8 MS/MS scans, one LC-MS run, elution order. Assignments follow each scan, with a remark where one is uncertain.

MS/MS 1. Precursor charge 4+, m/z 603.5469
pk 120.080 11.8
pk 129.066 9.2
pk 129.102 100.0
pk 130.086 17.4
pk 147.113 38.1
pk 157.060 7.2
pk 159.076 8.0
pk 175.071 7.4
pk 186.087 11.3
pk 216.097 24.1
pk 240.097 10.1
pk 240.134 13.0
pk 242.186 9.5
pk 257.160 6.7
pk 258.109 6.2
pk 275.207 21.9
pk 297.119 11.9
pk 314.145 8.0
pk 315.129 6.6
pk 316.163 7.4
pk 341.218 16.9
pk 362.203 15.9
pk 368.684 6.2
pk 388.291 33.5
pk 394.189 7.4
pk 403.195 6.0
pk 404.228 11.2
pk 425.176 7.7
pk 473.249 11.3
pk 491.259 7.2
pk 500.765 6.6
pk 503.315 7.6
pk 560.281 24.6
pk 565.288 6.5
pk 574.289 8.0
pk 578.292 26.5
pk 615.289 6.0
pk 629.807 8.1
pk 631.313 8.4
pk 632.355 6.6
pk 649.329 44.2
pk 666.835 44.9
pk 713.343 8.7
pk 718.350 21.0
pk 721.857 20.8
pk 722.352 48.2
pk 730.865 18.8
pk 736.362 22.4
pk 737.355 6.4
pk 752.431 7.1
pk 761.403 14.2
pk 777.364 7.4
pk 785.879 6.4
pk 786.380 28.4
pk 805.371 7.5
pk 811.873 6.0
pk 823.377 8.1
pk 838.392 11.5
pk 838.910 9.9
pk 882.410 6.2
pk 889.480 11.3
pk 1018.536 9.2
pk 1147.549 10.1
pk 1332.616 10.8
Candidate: KQFSSASSQQGQEEKEEDLKK
Confidence in the match: 99%
Competing matches: -
Chemical formula: C100H163N29O40; Error: -1.1 ppm; Explained intensity: 82%
Fragment assignments:
y1-H2O 129.102
y12-NH3²⁺ 722.352
y11²⁺ 666.835
b6 649.329
y1 147.113
y3 388.291
y13-NH3²⁺ 786.380
b5 578.292
b5-H2O 560.281
internal SQ 216.097
b7 736.362
y2 275.207
b7-H2O 718.350
y12-H2O²⁺ 721.857
y12²⁺ 730.865
y1-NH3 130.086
y6 761.403
b2-NH3 240.134
internal GQE-H2O 297.119
b2-H2O²⁺ 120.080
b4-H2O 473.249
internal QG 186.087
b3 404.228
internal QE-H2O 240.097
internal LK 242.186
y8 1018.536
b6-H2O 631.313
y10-NH3²⁺ 629.807
internal QQG 314.145
y9²⁺ 574.289
internal SA 159.076
y4 503.315
b6-H2O²⁺ 316.163
internal SS 175.071
b4 491.259
internal SS-H2O 157.060
b2 257.160
internal GQE 315.129
y8-H2O²⁺ 500.765
y5 632.355
y9-H2O²⁺ 565.288
y13-H2O²⁺ 785.879
internal QE 258.109
b7²⁺ 368.684
b8-H2O²⁺ 403.195

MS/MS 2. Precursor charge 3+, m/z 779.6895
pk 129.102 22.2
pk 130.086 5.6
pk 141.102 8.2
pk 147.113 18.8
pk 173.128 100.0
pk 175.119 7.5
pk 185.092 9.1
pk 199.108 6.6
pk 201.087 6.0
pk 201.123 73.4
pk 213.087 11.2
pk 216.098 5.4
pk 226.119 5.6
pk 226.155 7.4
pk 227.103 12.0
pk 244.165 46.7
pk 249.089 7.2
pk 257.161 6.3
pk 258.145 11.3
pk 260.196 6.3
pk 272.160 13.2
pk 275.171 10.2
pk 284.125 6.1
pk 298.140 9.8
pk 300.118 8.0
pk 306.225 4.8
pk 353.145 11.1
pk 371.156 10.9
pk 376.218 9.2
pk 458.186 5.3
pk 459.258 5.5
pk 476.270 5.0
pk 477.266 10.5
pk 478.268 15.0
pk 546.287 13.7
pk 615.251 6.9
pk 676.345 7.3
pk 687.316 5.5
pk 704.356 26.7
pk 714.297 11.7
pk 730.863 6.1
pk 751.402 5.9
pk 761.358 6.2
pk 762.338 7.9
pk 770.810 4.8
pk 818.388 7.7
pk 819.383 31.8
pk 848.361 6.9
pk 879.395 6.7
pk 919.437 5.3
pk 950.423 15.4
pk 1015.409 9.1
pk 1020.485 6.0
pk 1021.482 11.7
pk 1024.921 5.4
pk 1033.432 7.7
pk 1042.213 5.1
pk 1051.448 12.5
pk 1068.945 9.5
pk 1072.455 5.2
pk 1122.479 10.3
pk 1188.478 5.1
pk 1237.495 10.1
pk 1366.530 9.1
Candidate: TVAPDSASNKEDATMN(deam)GTSSQPK
Confidence in the match: 90%
Competing matches: -
Chemical formula: C93H153N27O41S; Error: +1.2 ppm; Explained intensity: 58%
Fragment assignments:
a2 173.128
b2 201.123
y2 244.165
y8 819.383
y7 704.356
y1-H2O 129.102
y1 147.113
y9 950.423
y5 546.287
b3 272.160
internal KE 258.145
internal PD 213.087
internal APDS 371.156
internal PD-CO 185.092
internal PDS 300.118
y2-H2O 226.155
internal APD 284.125
y1-NH3 130.086
internal QP 226.119
y4 459.258
internal SQ 216.098
internal PDSAS 458.186

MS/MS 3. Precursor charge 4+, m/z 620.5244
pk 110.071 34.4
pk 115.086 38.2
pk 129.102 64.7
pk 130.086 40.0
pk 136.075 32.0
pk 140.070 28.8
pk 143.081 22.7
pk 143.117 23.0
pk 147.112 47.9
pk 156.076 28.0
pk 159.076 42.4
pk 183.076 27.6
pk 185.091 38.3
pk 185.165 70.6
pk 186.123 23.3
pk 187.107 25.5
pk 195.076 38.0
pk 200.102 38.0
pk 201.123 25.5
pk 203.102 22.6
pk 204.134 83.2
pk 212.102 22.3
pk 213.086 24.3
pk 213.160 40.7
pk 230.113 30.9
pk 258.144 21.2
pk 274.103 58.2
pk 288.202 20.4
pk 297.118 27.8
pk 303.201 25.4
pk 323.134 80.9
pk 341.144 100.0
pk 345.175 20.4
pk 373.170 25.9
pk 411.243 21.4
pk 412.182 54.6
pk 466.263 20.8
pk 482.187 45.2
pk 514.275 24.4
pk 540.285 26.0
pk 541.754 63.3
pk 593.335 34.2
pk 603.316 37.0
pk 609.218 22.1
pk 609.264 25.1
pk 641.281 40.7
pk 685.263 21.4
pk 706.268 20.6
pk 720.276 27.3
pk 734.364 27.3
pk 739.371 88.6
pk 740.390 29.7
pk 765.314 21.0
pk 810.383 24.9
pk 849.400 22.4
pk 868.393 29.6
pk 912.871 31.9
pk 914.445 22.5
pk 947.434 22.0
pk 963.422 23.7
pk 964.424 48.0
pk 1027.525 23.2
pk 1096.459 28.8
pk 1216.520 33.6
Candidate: ETQAQPPDGDHSPGN(deam)HEQSYVGK
Confidence in the match: 30%
Competing matches: ETQAQ(deam)PPDGDHSPGNHEQSYVGK, probability 25%; ETQAQPPDGDHSPGNHEQ(deam)SYVGK, probability 5%
The fragments leave the site open.
Fragment assignments under the best match:
b3-H2O 341.144
y2 204.134
y1-H2O 129.102
b4-H2O 412.182
y1 147.112
internal PPDGD 482.187
y18³⁺ 641.281
y1-NH3 130.086
imm H 110.071
imm Y 136.075
y2-NH3 187.107
y3 303.201
b2-H2O 213.086
y2-H2O 186.123
a2 203.102
y4 466.263

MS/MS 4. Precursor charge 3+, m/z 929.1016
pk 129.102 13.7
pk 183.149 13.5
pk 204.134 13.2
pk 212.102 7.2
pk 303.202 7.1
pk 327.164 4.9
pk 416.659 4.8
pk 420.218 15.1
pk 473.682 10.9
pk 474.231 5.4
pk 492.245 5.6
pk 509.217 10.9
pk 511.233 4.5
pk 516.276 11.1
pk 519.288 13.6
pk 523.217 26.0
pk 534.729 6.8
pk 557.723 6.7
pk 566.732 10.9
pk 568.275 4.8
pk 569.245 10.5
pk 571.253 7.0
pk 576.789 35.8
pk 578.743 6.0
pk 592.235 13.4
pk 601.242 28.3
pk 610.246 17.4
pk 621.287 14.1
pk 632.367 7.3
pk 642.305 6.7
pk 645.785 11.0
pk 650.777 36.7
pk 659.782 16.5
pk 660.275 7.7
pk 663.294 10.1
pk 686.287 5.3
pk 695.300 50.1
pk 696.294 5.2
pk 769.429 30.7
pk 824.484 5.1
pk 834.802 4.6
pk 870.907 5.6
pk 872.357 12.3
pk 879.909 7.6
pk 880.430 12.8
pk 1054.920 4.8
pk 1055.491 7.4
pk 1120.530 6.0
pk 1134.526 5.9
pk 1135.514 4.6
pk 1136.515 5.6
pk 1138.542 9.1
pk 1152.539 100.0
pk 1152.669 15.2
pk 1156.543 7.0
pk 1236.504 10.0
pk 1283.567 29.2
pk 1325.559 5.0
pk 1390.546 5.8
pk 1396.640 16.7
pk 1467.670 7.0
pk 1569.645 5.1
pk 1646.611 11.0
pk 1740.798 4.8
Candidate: TM(ox)HGHDHNVSSVAIMPNGDHIVSASR
Confidence in the match: 99%
Competing matches: -
Chemical formula: C114H181N39O39S2; Error: +0.3 ppm; Explained intensity: 40%
Fragment assignments:
b13²⁺ 695.300
b12-H2O²⁺ 650.777
y11²⁺ 576.789
y7 769.429
b11-H2O²⁺ 601.242
b9²⁺ 523.217
b11²⁺ 610.246
b12²⁺ 659.782
y4 420.218
y5 519.288
b10²⁺ 566.732
b8²⁺ 473.682
y6 632.367
b10-H2O²⁺ 557.723
y12²⁺ 642.305
b13-H2O²⁺ 686.287
y11-NH3²⁺ 568.275
b7²⁺ 416.659

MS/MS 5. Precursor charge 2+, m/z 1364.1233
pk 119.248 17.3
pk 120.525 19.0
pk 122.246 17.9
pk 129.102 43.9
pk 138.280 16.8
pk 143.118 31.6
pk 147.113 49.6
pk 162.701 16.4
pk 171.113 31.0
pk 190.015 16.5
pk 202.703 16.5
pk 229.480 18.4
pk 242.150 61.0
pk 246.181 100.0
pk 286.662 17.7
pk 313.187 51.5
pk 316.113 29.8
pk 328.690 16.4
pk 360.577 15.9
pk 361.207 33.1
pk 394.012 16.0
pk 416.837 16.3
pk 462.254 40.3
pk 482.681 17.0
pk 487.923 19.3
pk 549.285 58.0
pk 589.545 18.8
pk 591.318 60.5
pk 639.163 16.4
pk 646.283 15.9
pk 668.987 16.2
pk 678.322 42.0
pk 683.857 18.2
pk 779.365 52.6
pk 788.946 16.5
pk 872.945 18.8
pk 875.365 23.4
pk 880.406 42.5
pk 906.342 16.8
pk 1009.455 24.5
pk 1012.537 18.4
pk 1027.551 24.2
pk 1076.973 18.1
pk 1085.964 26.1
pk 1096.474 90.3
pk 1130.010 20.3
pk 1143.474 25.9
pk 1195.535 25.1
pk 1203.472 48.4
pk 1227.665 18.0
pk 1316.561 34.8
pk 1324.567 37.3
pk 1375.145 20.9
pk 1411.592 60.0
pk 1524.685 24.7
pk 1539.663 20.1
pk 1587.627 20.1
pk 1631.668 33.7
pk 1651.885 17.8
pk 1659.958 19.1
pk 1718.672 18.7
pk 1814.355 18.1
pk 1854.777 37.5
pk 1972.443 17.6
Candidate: GLAAEDSGGDSKDLSEVSETTESTDVK
Confidence in the match: 90%
Competing matches: -
Chemical formula: C109H179N29O52; Error: +2.4 ppm; Explained intensity: 36%
Fragment assignments:
y2 246.181
b3 242.150
y5 549.285
y7 779.365
b4 313.187
y1 147.113
y1-H2O 129.102
y6 678.322
y4 462.254
y3 361.207
a2 143.118
b2 171.113
internal AED 316.113
y9 1009.455
y21-H2O²⁺ 1076.973

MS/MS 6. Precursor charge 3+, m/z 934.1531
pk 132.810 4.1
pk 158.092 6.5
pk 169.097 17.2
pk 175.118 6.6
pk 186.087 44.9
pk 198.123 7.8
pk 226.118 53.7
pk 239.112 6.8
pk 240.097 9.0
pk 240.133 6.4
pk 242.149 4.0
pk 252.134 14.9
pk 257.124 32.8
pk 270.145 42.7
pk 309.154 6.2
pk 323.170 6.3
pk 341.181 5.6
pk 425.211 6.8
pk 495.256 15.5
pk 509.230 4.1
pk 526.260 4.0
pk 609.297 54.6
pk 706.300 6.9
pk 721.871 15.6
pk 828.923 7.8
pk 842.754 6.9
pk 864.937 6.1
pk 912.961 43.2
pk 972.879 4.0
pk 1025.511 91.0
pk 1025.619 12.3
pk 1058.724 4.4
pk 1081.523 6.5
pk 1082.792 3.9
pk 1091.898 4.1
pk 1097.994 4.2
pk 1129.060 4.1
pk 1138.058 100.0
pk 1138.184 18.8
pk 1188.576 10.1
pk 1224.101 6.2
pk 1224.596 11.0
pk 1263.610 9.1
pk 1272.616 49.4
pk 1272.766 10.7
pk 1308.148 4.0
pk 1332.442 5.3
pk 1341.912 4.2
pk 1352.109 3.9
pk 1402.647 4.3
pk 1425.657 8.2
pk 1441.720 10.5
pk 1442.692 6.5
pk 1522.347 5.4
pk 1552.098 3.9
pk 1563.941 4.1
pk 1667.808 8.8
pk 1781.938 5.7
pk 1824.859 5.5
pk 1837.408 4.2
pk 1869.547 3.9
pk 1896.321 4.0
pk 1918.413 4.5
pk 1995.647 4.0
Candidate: NAAPATPQPQPATIPASLPRPDSPYSR
Confidence in the match: 90%
Competing matches: -
Chemical formula: C123H194N36O39; Error: +2.5 ppm; Explained intensity: 32%
Fragment assignments:
y5 609.297
b2 186.087
internal PAT 270.145
b3 257.124
y13²⁺ 721.871
internal PATPQ 495.256
internal PAT-H2O 252.134
b3-NH3 240.097
b3-H2O 239.112
b5 425.211
y1 175.118
a2 158.092
internal AAP 240.133
internal PQP 323.170
internal APAT 341.181
b6-NH3 509.230
b6 526.260

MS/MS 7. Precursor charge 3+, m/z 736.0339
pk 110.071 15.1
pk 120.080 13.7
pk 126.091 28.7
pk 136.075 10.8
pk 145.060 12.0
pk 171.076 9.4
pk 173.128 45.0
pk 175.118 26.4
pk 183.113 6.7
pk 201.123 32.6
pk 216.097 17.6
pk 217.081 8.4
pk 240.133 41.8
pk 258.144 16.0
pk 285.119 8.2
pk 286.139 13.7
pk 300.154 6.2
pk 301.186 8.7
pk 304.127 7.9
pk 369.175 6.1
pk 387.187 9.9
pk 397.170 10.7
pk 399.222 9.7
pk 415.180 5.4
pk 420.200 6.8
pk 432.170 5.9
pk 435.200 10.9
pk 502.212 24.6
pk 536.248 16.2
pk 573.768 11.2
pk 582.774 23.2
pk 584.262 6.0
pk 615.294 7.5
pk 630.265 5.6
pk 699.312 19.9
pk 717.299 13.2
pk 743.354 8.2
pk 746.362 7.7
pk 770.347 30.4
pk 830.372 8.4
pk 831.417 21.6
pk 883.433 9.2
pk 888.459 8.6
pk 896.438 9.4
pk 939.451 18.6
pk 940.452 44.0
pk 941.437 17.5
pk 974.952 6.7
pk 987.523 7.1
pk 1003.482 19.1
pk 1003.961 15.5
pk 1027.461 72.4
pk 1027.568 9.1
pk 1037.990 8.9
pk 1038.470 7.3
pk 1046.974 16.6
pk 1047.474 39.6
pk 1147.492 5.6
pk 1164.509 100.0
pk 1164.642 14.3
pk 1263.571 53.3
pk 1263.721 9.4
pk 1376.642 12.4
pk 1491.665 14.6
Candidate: ISGASEK(ac)DIVHSGLAYTMER
Confidence in the match: 99%
Competing matches: -
Chemical formula: C94H152N26O33S; Error: +2.8 ppm; Explained intensity: 49%
Fragment assignments:
a2 173.128
y8 940.452
b3-H2O 240.133
b2 201.123
y6 770.347
imm K(ac)-NH3 126.091
y1 175.118
internal SEK(ac)D 502.212
y10²⁺ 582.774
y14²⁺ 831.417
y5 699.312
y18²⁺ 1003.482
y16²⁺ 939.451
internal SGA 216.097
y4 536.248
b3 258.144
imm H 110.071
y10-H2O²⁺ 573.768
y3 435.200
imm Y 136.075
internal EK(ac)D-H2O 397.170
internal SEK(ac) 387.187
internal K(ac)DI 399.222
y7 883.433
y19-H2O²⁺ 1037.990
y13²⁺ 746.362
b2-H2O 183.113
internal SEK(ac)-H2O 369.175
internal EK(ac)D 415.180

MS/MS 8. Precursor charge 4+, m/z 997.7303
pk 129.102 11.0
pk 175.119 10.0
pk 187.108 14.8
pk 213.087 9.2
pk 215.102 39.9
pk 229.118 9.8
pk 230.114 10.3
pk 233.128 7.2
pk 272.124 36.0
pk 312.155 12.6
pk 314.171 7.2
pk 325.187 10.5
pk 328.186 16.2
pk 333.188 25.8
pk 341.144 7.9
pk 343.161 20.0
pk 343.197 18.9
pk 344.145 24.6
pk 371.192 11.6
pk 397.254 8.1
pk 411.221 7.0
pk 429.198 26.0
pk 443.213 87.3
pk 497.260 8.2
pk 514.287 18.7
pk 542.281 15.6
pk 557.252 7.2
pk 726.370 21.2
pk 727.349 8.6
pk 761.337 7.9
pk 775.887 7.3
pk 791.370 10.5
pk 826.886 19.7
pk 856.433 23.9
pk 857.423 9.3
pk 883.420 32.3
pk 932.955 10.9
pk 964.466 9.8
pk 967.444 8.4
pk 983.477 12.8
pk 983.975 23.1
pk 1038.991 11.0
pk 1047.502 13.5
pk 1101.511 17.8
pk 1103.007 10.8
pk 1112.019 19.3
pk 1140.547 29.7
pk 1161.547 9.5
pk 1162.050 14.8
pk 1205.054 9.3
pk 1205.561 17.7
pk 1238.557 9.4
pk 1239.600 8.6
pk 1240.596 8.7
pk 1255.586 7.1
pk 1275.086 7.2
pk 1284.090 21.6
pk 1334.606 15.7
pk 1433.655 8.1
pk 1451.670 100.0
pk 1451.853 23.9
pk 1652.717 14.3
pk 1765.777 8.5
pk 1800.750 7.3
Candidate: VDGVADGFTGSGQQTGTSVEQTVIAQSQHHQQFLDASR selected as M+1
Confidence in the match: 90%
Competing matches: -
Chemical formula: C167H260N52O62; Explained intensity: 24%
Fragment assignments:
b2 215.102
b3 272.124
y3 333.188
y23³⁺ 856.433
internal DGVA 343.161
y14²⁺ 826.886
a4 343.197
a2 187.108
b4 371.192
y13²⁺ 791.370
y1 175.119
y8 964.466
y12²⁺ 727.349
b8 761.337
b6 557.252

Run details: The material is from Homo sapiens. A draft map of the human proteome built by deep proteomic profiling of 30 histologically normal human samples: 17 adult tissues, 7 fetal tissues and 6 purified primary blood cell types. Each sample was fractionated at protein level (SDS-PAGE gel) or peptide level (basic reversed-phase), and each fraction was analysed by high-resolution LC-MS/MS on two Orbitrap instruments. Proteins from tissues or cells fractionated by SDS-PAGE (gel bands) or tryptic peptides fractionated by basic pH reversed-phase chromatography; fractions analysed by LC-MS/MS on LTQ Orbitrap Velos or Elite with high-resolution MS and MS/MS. Experimental condition: clinical group: histologically normal; time: adult; material: CD8+ T cells; extract: basic reversed-phase peptide fractionation; method: basic reversed-phase fractionation, LTQ Orbitrap Elite; fraction: 13. Proteolysis: trypsin. Ion dissociation was performed by HCD.